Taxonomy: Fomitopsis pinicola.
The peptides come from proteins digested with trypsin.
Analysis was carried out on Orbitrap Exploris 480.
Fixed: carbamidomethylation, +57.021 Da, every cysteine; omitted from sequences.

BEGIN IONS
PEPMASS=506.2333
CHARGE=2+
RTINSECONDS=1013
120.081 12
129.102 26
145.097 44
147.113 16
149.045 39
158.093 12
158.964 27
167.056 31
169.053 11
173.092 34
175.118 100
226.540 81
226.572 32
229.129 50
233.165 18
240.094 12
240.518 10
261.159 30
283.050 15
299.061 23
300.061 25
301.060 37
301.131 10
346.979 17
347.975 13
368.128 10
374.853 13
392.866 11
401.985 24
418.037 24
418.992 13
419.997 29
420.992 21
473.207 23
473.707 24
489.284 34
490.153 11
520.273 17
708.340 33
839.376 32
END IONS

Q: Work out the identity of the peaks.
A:
y1 +K	147.113
y3 +GG	261.159
y6 +GTT	520.273
y8 +GM	708.340
y9 +M	839.376
b2 +TA	173.092
y1-H2O	129.102
a2	145.097

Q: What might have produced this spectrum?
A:
- TAMGMGTTGGK | very strong

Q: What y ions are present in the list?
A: y1, y3, y6, y8 and y9.

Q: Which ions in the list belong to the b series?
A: b2.

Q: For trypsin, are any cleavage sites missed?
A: Zero.

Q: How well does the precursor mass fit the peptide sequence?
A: Calc. m/z 506.2335, error -0.4 ppm.